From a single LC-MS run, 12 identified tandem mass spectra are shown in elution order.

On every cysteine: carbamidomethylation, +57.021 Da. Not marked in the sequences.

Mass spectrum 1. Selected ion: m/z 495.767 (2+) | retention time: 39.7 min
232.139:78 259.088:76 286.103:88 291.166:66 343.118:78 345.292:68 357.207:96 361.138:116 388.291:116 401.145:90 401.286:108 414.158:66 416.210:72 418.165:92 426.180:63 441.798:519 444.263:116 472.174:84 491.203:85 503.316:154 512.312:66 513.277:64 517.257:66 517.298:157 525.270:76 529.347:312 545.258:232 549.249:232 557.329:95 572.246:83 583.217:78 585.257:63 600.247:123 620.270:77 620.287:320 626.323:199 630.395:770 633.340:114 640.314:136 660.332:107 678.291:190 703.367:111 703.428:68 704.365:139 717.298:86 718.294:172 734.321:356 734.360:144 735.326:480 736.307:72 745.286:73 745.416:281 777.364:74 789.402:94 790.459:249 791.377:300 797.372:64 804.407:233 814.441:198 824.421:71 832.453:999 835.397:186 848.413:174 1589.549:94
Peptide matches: {"SASDTQLIR": "high, 99%"}
Taxon: Schizosaccharomyces pombe
Peaks accounted for:
232.139 78 ?
259.088 76 ?
286.103 88 ?
291.166 66 ?
343.118 78 b4-18
345.292 68 ?
357.207 96 ?
361.138 116 b4
388.291 116 ?
401.145 90 ?
401.286 108 y3
414.158 66 ?
416.210 72 ?
418.165 92 ?
426.180 63 ?
441.798 519 ?
444.263 116 ?
472.174 84 ?
491.203 85 ?
503.316 154 ?
512.312 66 y4-17
513.277 64 ?
517.257 66 ?
517.298 157 ?
525.270 76 ?
529.347 312 y4
545.258 232 ?
549.249 232 ?
557.329 95 ?
572.246 83 ?
583.217 78 ?
585.257 63 ?
600.247 123 ?
620.270 77 ?
620.287 320 ?
626.323 199 ?
630.395 770 y5
633.340 114 ?
640.314 136 ?
660.332 107 ?
678.291 190 ?
703.367 111 ?
703.428 68 ?
704.365 139 ?
717.298 86 ?
718.294 172 ?
734.321 356 ?
734.360 144 ?
735.326 480 ?
736.307 72 ?
745.286 73 ?
745.416 281 y6
777.364 74 ?
789.402 94 ?
790.459 249 ?
791.377 300 ?
797.372 64 ?
804.407 233 ?
814.441 198 y7-18
824.421 71 ?
832.453 999 y7
835.397 186 ?
848.413 174 ?
1589.549 94 ?

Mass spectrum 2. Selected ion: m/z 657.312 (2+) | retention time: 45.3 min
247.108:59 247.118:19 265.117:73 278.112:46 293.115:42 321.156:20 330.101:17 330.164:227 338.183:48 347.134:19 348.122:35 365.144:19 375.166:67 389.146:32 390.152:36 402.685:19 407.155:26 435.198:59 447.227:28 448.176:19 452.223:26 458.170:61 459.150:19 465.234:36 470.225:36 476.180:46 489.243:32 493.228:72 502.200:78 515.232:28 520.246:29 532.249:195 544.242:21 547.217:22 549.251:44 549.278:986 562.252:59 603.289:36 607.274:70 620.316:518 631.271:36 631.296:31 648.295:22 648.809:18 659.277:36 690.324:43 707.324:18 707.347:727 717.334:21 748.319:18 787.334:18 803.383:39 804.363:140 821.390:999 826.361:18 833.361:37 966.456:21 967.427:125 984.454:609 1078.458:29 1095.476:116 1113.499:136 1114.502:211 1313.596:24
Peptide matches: {"SLEYNSAPNYR": "high, 99%"}
Taxon: Schizosaccharomyces pombe
Peaks accounted for:
247.108 59 ?
247.118 19 ?
265.117 73 int(EY-28)
278.112 46 int(YN)
293.115 42 int(EY)
321.156 20 y2-17
330.101 17 ?
330.164 227 b3
338.183 48 y2
347.134 19 int(YNS-18)
348.122 35 ?
365.144 19 int(YNS)
375.166 67 int(PNY)
389.146 32 int(EYN-18)
390.152 36 ?
402.685 19 y7-17(2+)
407.155 26 int(EYN)
435.198 59 y3-17
447.227 28 ?
448.176 19 ?
452.223 26 y3
458.170 61 ?
459.150 19 ?
465.234 36 a4
470.225 36 ?
476.180 46 ?
489.243 32 ?
493.228 72 b4
502.200 78 ?
515.232 28 ?
520.246 29 ?
532.249 195 y4-17
544.242 21 ?
547.217 22 ?
549.251 44 ?
549.278 986 y4
562.252 59 ?
603.289 36 y5-17
607.274 70 b5
620.316 518 y5
631.271 36 ?
631.296 31 ?
648.295 22 ?
648.809 18 ?
659.277 36 ?
690.324 43 y6-17
707.324 18 ?
707.347 727 y6
717.334 21 ?
748.319 18 b7-17
787.334 18 ?
803.383 39 y7-18
804.363 140 y7-17
821.390 999 y7
826.361 18 ?
833.361 37 ?
966.456 21 ?
967.427 125 y8-17
984.454 609 y8
1078.458 29 ?
1095.476 116 y9-18
1113.499 136 y9
1114.502 211 ?
1313.596 24 ?

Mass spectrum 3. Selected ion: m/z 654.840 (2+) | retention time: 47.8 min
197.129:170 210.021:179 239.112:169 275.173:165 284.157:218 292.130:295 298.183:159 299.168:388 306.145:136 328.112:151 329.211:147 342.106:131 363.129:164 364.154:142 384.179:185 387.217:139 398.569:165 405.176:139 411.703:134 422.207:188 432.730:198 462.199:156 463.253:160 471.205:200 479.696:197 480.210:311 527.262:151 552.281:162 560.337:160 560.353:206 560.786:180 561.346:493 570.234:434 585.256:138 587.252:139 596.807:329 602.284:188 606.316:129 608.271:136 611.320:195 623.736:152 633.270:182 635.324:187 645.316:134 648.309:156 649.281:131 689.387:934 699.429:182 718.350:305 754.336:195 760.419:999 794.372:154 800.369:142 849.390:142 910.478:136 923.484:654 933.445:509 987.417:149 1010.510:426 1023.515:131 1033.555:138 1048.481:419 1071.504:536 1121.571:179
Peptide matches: {"VAQSYAEATLAGK": "high, 99%"}
Taxon: Schizosaccharomyces pombe
Peaks accounted for:
197.129 170 ?
210.021 179 ?
239.112 169 ?
275.173 165 y3
284.157 218 ?
292.130 295 ?
298.183 159 ?
299.168 388 b3
306.145 136 ?
328.112 151 ?
329.211 147 ?
342.106 131 ?
363.129 164 ?
364.154 142 ?
384.179 185 ?
387.217 139 ?
398.569 165 ?
405.176 139 ?
411.703 134 ?
422.207 188 ?
432.730 198 ?
462.199 156 ?
463.253 160 ?
471.205 200 ?
479.696 197 ?
480.210 311 ?
527.262 151 ?
552.281 162 ?
560.337 160 y6
560.353 206 ?
560.786 180 y11-18(2+)
561.346 493 ?
570.234 434 ?
585.256 138 ?
587.252 139 ?
596.807 329 y12-17(2+)
602.284 188 b6-18
606.316 129 ?
608.271 136 ?
611.320 195 ?
623.736 152 ?
633.270 182 ?
635.324 187 ?
645.316 134 ?
648.309 156 ?
649.281 131 ?
689.387 934 y7
699.429 182 ?
718.350 305 ?
754.336 195 ?
760.419 999 y8
794.372 154 ?
800.369 142 ?
849.390 142 ?
910.478 136 ?
923.484 654 y9
933.445 509 ?
987.417 149 ?
1010.510 426 y10
1023.515 131 ?
1033.555 138 ?
1048.481 419 ?
1071.504 536 ?
1121.571 179 ?

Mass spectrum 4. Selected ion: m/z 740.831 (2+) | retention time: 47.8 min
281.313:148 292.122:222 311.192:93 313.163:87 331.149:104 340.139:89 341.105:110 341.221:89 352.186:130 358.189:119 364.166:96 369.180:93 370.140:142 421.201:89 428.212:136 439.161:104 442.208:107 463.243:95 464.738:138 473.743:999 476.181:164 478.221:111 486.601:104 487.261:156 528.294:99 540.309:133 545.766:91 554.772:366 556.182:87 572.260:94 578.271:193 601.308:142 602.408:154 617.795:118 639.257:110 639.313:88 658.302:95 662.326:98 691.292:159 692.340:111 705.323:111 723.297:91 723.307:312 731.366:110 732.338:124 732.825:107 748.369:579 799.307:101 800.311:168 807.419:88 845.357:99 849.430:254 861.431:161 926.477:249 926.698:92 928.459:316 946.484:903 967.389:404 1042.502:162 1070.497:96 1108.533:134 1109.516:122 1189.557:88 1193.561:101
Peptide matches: {"YQM(ox)NPTENWGPK": "fairly high, 90%"}
Taxon: Schizosaccharomyces pombe
Peaks accounted for:
281.313 148 ?
292.122 222 ?
311.192 93 ?
313.163 87 ?
331.149 104 ?
340.139 89 ?
341.105 110 ?
341.221 89 ?
352.186 130 ?
358.189 119 ?
364.166 96 ?
369.180 93 ?
370.140 142 ?
421.201 89 ?
428.212 136 ?
439.161 104 b3
442.208 107 ?
463.243 95 ?
464.738 138 y8(2+)
473.743 999 ?
476.181 164 ?
478.221 111 ?
486.601 104 ?
487.261 156 y4
528.294 99 ?
540.309 133 ?
545.766 91 ?
554.772 366 ?
556.182 87 ?
572.260 94 ?
578.271 193 ?
601.308 142 y5
602.408 154 ?
617.795 118 ?
639.257 110 ?
639.313 88 ?
658.302 95 ?
662.326 98 ?
691.292 159 ?
692.340 111 ?
705.323 111 ?
723.297 91 ?
723.307 312 ?
731.366 110 ?
732.338 124 ?
732.825 107 ?
748.369 579 ?
799.307 101 ?
800.311 168 ?
807.419 88 ?
845.357 99 ?
849.430 254 ?
861.431 161 ?
926.477 249 ?
926.698 92 ?
928.459 316 y8
946.484 903 ?
967.389 404 ?
1042.502 162 y9
1070.497 96 ?
1108.533 134 ?
1109.516 122 ?
1189.557 88 ?
1193.561 101 ?

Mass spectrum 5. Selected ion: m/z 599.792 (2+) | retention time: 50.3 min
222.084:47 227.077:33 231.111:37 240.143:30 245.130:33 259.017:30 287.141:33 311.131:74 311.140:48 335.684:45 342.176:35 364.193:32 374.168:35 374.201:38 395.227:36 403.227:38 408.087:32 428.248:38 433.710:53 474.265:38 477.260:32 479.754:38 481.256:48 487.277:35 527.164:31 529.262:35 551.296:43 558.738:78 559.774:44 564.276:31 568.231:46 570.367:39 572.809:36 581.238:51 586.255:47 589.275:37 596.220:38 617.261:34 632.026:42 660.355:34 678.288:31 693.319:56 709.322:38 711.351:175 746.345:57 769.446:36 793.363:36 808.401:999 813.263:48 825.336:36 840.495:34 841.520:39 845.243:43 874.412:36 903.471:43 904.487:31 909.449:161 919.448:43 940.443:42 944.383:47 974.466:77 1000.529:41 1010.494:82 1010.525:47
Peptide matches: {"STTTPLYMER": "fairly high, 90%"}
Taxon: Schizosaccharomyces pombe
Peaks accounted for:
222.084 47 ?
227.077 33 ?
231.111 37 ?
240.143 30 ?
245.130 33 ?
259.017 30 ?
287.141 33 ?
311.131 74 ?
311.140 48 ?
335.684 45 ?
342.176 35 ?
364.193 32 ?
374.168 35 ?
374.201 38 ?
395.227 36 ?
403.227 38 ?
408.087 32 ?
428.248 38 ?
433.710 53 ?
474.265 38 ?
477.260 32 ?
479.754 38 ?
481.256 48 ?
487.277 35 ?
527.164 31 ?
529.262 35 ?
551.296 43 ?
558.738 78 ?
559.774 44 ?
564.276 31 ?
568.231 46 ?
570.367 39 ?
572.809 36 ?
581.238 51 y4-17
586.255 47 ?
589.275 37 ?
596.220 38 ?
617.261 34 ?
632.026 42 ?
660.355 34 ?
678.288 31 ?
693.319 56 ?
709.322 38 ?
711.351 175 y5
746.345 57 ?
769.446 36 ?
793.363 36 ?
808.401 999 y6
813.263 48 ?
825.336 36 ?
840.495 34 ?
841.520 39 ?
845.243 43 ?
874.412 36 ?
903.471 43 ?
904.487 31 ?
909.449 161 y7
919.448 43 ?
940.443 42 ?
944.383 47 ?
974.466 77 ?
1000.529 41 ?
1010.494 82 y8
1010.525 47 ?

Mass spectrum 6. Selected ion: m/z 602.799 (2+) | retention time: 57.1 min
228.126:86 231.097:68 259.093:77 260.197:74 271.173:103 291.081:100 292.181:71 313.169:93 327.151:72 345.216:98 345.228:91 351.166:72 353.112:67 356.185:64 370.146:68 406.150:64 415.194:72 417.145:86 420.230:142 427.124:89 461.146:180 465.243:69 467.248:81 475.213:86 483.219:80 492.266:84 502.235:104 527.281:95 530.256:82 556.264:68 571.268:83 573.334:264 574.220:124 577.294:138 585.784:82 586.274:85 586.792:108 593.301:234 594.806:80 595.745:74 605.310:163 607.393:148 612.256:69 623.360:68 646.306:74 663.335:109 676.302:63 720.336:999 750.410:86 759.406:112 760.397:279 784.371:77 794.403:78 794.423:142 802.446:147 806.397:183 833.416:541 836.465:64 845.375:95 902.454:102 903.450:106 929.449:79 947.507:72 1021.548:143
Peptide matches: {"EEILDNACLK": "high, 99%"}
Taxon: Schizosaccharomyces pombe
Peaks accounted for:
228.126 86 ?
231.097 68 a2
259.093 77 b2
260.197 74 y2
271.173 103 ?
291.081 100 ?
292.181 71 ?
313.169 93 ?
327.151 72 ?
345.216 98 ?
345.228 91 ?
351.166 72 ?
353.112 67 ?
356.185 64 ?
370.146 68 ?
406.150 64 ?
415.194 72 ?
417.145 86 ?
420.230 142 y3
427.124 89 ?
461.146 180 int(DNAC)
465.243 69 y8-17(2+)
467.248 81 b4-18
475.213 86 ?
483.219 80 ?
492.266 84 ?
502.235 104 ?
527.281 95 ?
530.256 82 ?
556.264 68 ?
571.268 83 ?
573.334 264 ?
574.220 124 ?
577.294 138 ?
585.784 82 ?
586.274 85 ?
586.792 108 ?
593.301 234 ?
594.806 80 ?
595.745 74 ?
605.310 163 y5
607.393 148 ?
612.256 69 ?
623.360 68 ?
646.306 74 ?
663.335 109 ?
676.302 63 ?
720.336 999 y6
750.410 86 ?
759.406 112 ?
760.397 279 ?
784.371 77 ?
794.403 78 ?
794.423 142 ?
802.446 147 ?
806.397 183 ?
833.416 541 y7
836.465 64 ?
845.375 95 ?
902.454 102 ?
903.450 106 ?
929.449 79 ?
947.507 72 ?
1021.548 143 ?

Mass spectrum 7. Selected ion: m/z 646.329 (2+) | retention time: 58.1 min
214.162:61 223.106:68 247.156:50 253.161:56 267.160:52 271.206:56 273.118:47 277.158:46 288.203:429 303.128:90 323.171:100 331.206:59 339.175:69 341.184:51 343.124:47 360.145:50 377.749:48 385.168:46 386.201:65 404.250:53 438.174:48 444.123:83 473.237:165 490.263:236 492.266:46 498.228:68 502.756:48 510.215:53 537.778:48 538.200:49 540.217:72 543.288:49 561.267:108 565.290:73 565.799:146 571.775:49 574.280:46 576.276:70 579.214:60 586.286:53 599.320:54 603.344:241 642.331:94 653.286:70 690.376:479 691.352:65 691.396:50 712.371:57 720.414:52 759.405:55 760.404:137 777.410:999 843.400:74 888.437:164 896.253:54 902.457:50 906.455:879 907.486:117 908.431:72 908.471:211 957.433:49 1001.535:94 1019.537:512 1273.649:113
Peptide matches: {"GSQIESSISDLR": "high, 99%"}
Taxon: Schizosaccharomyces pombe
Peaks accounted for:
214.162 61 ?
223.106 68 ?
247.156 50 ?
253.161 56 ?
267.160 52 ?
271.206 56 ?
273.118 47 b3
277.158 46 ?
288.203 429 y2
303.128 90 ?
323.171 100 ?
331.206 59 ?
339.175 69 ?
341.184 51 ?
343.124 47 ?
360.145 50 ?
377.749 48 ?
385.168 46 ?
386.201 65 b4
404.250 53 ?
438.174 48 ?
444.123 83 ?
473.237 165 y4-17
490.263 236 y4
492.266 46 ?
498.228 68 ?
502.756 48 ?
510.215 53 ?
537.778 48 ?
538.200 49 ?
540.217 72 ?
543.288 49 ?
561.267 108 ?
565.290 73 y10-18(2+)
565.799 146 ?
571.775 49 ?
574.280 46 ?
576.276 70 ?
579.214 60 ?
586.286 53 ?
599.320 54 ?
603.344 241 y5
642.331 94 ?
653.286 70 ?
690.376 479 y6
691.352 65 ?
691.396 50 ?
712.371 57 ?
720.414 52 ?
759.405 55 y7-18
760.404 137 ?
777.410 999 y7
843.400 74 ?
888.437 164 y8-18
896.253 54 ?
902.457 50 ?
906.455 879 y8
907.486 117 ?
908.431 72 ?
908.471 211 ?
957.433 49 ?
1001.535 94 y9-18
1019.537 512 y9
1273.649 113 ?

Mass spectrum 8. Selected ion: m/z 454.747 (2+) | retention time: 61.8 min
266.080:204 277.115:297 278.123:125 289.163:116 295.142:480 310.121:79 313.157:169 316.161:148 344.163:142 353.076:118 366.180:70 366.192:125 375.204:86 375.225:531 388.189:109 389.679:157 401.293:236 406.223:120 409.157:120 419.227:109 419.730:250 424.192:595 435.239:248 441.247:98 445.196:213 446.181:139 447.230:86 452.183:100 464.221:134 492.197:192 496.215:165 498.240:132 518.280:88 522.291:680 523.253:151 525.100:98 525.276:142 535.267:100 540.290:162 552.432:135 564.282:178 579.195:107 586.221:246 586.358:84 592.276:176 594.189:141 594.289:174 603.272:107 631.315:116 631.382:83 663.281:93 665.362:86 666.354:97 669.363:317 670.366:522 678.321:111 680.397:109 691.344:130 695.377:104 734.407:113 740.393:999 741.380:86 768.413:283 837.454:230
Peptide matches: {"APAFFEVK": "high, 99%"}
Peaks accounted for:
266.080 204 ?
277.115 297 ?
278.123 125 ?
289.163 116 ?
295.142 480 ?
310.121 79 ?
313.157 169 ?
316.161 148 ?
344.163 142 ?
353.076 118 ?
366.180 70 int(AFF)
366.192 125 ?
375.204 86 ?
375.225 531 y3
388.189 109 ?
389.679 157 ?
401.293 236 ?
406.223 120 ?
409.157 120 ?
419.227 109 y7(2+)
419.730 250 ?
424.192 595 ?
435.239 248 ?
441.247 98 ?
445.196 213 ?
446.181 139 ?
447.230 86 ?
452.183 100 ?
464.221 134 ?
492.197 192 ?
496.215 165 ?
498.240 132 ?
518.280 88 ?
522.291 680 y4
523.253 151 int(FFEV)
525.100 98 ?
525.276 142 ?
535.267 100 ?
540.290 162 ?
552.432 135 ?
564.282 178 ?
579.195 107 ?
586.221 246 ?
586.358 84 ?
592.276 176 int(PAFFE)
594.189 141 ?
594.289 174 ?
603.272 107 ?
631.315 116 ?
631.382 83 ?
663.281 93 ?
665.362 86 ?
666.354 97 ?
669.363 317 y5
670.366 522 ?
678.321 111 ?
680.397 109 ?
691.344 130 int(PAFFEV)
695.377 104 ?
734.407 113 ?
740.393 999 y6
741.380 86 ?
768.413 283 ?
837.454 230 y7

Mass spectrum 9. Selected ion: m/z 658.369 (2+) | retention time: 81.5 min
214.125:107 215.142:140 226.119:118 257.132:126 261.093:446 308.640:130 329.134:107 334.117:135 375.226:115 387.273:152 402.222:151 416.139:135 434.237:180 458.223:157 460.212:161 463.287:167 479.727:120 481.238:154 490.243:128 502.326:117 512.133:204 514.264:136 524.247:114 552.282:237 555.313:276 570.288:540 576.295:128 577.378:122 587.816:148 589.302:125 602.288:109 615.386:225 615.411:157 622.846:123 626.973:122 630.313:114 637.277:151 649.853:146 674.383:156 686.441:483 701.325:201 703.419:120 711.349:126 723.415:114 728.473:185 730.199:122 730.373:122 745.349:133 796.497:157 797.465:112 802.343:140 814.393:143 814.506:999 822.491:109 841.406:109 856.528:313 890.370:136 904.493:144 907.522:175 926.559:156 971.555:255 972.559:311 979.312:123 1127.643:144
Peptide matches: {"MELQQAIEIIK": "high, 99%"}
Taxon: Schizosaccharomyces pombe
Peaks accounted for:
214.125 107 ?
215.142 140 ?
226.119 118 ?
257.132 126 ?
261.093 446 b2
308.640 130 ?
329.134 107 ?
334.117 135 ?
375.226 115 ?
387.273 152 ?
402.222 151 ?
416.139 135 ?
434.237 180 ?
458.223 157 ?
460.212 161 ?
463.287 167 ?
479.727 120 ?
481.238 154 ?
490.243 128 ?
502.326 117 y4
512.133 204 ?
514.264 136 ?
524.247 114 ?
552.282 237 ?
555.313 276 ?
570.288 540 ?
576.295 128 ?
577.378 122 ?
587.816 148 ?
589.302 125 ?
602.288 109 ?
615.386 225 ?
615.411 157 y5
622.846 123 ?
626.973 122 ?
630.313 114 ?
637.277 151 ?
649.853 146 parent-17(2+)
674.383 156 ?
686.441 483 y6
701.325 201 b6
703.419 120 ?
711.349 126 ?
723.415 114 ?
728.473 185 ?
730.199 122 ?
730.373 122 ?
745.349 133 ?
796.497 157 y7-18
797.465 112 ?
802.343 140 ?
814.393 143 ?
814.506 999 y7
822.491 109 ?
841.406 109 ?
856.528 313 ?
890.370 136 ?
904.493 144 ?
907.522 175 ?
926.559 156 ?
971.555 255 ?
972.559 311 ?
979.312 123 ?
1127.643 144 ?

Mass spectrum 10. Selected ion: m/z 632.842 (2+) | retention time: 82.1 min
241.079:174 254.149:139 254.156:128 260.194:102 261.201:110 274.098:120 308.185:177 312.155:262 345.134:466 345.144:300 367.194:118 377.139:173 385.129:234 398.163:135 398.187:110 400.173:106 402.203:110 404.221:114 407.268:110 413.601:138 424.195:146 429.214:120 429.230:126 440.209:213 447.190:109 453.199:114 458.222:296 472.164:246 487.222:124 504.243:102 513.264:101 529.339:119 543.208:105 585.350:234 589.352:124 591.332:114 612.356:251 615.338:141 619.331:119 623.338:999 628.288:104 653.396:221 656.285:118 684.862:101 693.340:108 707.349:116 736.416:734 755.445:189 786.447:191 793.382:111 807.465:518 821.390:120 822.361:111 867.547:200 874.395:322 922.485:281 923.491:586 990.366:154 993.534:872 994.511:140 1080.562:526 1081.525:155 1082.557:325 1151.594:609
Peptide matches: {"IASADALSEFLK": "high, 99%"}
Taxon: Schizosaccharomyces pombe
Peaks accounted for:
241.079 174 ?
254.149 139 b3-18
254.156 128 ?
260.194 102 y2
261.201 110 ?
274.098 120 ?
308.185 177 ?
312.155 262 ?
345.134 466 ?
345.144 300 ?
367.194 118 ?
377.139 173 ?
385.129 234 ?
398.163 135 ?
398.187 110 ?
400.173 106 ?
402.203 110 ?
404.221 114 ?
407.268 110 y3
413.601 138 ?
424.195 146 ?
429.214 120 ?
429.230 126 ?
440.209 213 b5-18
447.190 109 ?
453.199 114 ?
458.222 296 b5
472.164 246 ?
487.222 124 ?
504.243 102 ?
513.264 101 ?
529.339 119 ?
543.208 105 ?
585.350 234 ?
589.352 124 ?
591.332 114 ?
612.356 251 ?
615.338 141 ?
619.331 119 ?
623.338 999 y5
628.288 104 ?
653.396 221 ?
656.285 118 ?
684.862 101 ?
693.340 108 ?
707.349 116 ?
736.416 734 y6
755.445 189 ?
786.447 191 ?
793.382 111 ?
807.465 518 y7
821.390 120 ?
822.361 111 ?
867.547 200 ?
874.395 322 ?
922.485 281 y8
923.491 586 ?
990.366 154 ?
993.534 872 y9
994.511 140 ?
1080.562 526 y10
1081.525 155 ?
1082.557 325 ?
1151.594 609 y11

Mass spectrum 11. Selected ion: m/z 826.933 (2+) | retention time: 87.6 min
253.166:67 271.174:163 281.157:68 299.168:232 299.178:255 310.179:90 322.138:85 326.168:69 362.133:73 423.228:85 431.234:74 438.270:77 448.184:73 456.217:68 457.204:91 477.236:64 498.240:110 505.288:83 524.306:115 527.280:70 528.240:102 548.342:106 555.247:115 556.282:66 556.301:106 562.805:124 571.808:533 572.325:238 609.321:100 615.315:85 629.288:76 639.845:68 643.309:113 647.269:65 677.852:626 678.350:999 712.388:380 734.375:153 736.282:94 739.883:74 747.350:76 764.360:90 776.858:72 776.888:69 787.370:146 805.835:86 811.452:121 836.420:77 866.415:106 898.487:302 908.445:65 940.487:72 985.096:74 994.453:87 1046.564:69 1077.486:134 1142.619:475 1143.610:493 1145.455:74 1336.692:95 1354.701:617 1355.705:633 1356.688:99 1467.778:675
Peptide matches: {"NAIPDPFSVSTYTLK": "high, 99%"}
Taxon: Schizosaccharomyces pombe
Peaks accounted for:
253.166 67 ?
271.174 163 a3
281.157 68 b3-18
299.168 232 b3
299.178 255 ?
310.179 90 ?
322.138 85 ?
326.168 69 ?
362.133 73 ?
423.228 85 ?
431.234 74 ?
438.270 77 ?
448.184 73 ?
456.217 68 ?
457.204 91 ?
477.236 64 ?
498.240 110 ?
505.288 83 ?
524.306 115 y4
527.280 70 ?
528.240 102 ?
548.342 106 ?
555.247 115 ?
556.282 66 ?
556.301 106 ?
562.805 124 y10-18(2+)
571.808 533 y10(2+)
572.325 238 ?
609.321 100 ?
615.315 85 ?
629.288 76 ?
639.845 68 ?
643.309 113 int(PDPFSV)
647.269 65 ?
677.852 626 y12(2+)
678.350 999 y12(2+) iso1
712.388 380 y6
734.375 153 ?
736.282 94 ?
739.883 74 ?
747.350 76 ?
764.360 90 ?
776.858 72 ?
776.888 69 ?
787.370 146 ?
805.835 86 ?
811.452 121 y7
836.420 77 ?
866.415 106 ?
898.487 302 y8
908.445 65 ?
940.487 72 ?
985.096 74 ?
994.453 87 ?
1046.564 69 ?
1077.486 134 ?
1142.619 475 y10
1143.610 493 ?
1145.455 74 ?
1336.692 95 y12-18
1354.701 617 y12
1355.705 633 y12 iso1
1356.688 99 ?
1467.778 675 y13

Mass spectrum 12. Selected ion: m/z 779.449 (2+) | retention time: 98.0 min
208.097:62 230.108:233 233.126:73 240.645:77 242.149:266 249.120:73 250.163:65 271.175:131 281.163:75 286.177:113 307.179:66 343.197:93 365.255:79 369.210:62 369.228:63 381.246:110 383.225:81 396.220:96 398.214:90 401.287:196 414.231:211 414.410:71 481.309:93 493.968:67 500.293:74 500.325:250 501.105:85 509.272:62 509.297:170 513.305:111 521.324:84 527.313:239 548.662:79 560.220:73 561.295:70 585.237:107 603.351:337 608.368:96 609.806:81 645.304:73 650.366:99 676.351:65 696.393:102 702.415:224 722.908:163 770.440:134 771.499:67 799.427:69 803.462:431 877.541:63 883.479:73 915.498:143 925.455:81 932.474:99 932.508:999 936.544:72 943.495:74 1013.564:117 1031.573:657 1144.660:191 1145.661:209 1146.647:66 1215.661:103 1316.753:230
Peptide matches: {"LQTALVETVSDLLR": "high, 99%"}
Taxon: Schizosaccharomyces pombe
Peaks accounted for:
208.097 62 ?
230.108 233 ?
233.126 73 ?
240.645 77 ?
242.149 266 b2
249.120 73 ?
250.163 65 ?
271.175 131 y2-17
281.163 75 ?
286.177 113 int(TAL)
307.179 66 ?
343.197 93 b3
365.255 79 ?
369.210 62 ?
369.228 63 ?
381.246 110 ?
383.225 81 ?
396.220 96 b4-18
398.214 90 ?
401.287 196 y3
414.231 211 b4
414.410 71 ?
481.309 93 ?
493.968 67 ?
500.293 74 ?
500.325 250 ?
501.105 85 ?
509.272 62 ?
509.297 170 ?
513.305 111 ?
521.324 84 ?
527.313 239 b5
548.662 79 ?
560.220 73 ?
561.295 70 ?
585.237 107 ?
603.351 337 y5
608.368 96 b6-18
609.806 81 ?
645.304 73 ?
650.366 99 y12-17(2+)
676.351 65 ?
696.393 102 ?
702.415 224 y6
722.908 163 y13(2+)
770.440 134 parent-18(2+)
771.499 67 ?
799.427 69 ?
803.462 431 y7
877.541 63 ?
883.479 73 ?
915.498 143 ?
925.455 81 ?
932.474 99 ?
932.508 999 y8
936.544 72 ?
943.495 74 ?
1013.564 117 y9-18
1031.573 657 y9
1144.660 191 y10
1145.661 209 y10 iso1
1146.647 66 ?
1215.661 103 ?
1316.753 230 y12

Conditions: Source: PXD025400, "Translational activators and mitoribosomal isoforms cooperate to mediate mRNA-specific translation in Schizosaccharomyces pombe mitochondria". The analysed material came from Schizosaccharomyces pombe 927. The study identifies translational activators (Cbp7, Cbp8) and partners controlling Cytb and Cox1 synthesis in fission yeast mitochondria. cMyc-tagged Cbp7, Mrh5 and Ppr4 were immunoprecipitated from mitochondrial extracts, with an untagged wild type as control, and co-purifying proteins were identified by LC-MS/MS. The protease used was trypsin. Tandem mass spectra were obtained on timsTOF Pro.